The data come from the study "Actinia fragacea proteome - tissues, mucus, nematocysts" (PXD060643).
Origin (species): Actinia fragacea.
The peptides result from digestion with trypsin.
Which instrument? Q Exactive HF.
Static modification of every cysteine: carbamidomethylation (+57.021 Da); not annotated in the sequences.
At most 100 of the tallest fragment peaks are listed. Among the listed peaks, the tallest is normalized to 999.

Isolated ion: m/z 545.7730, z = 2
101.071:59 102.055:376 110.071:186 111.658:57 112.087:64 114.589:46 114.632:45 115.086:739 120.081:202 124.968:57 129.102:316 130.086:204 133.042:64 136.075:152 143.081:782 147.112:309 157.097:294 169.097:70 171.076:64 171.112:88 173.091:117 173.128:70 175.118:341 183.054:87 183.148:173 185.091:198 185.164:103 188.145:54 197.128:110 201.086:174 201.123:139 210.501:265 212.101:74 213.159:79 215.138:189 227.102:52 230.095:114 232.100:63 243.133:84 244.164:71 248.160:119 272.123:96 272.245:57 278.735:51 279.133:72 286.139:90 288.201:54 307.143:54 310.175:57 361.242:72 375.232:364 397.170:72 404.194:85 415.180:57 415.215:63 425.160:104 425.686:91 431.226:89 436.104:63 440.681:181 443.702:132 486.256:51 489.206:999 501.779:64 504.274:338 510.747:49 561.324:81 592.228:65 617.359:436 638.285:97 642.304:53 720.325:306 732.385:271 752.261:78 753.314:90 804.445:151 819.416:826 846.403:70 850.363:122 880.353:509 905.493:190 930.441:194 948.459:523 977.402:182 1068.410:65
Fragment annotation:
ion	m/z
y1	175.118
y2	288.201
y3	375.232
y4	504.274
y5	617.359
y6	732.385
y7	819.416
y8	948.459
b2	143.081
b3	272.123
y8-H2O	930.441
a2	115.086
imm E	102.055
imm R-NH3	112.087
Top candidate: AAESDLESLR
Estimated probability: 99%
Close rivals: -
Formula: C44H75N13O19
Precursor mass error: +1.1 ppm
Explained intensity: 37%
Bonds covered: 8 of 9
From protein: Major antigen-like (LOC116302483, A0A6P8IMP2)
Residues: 1022-1031
Measured neutral mass: 1089.531 Da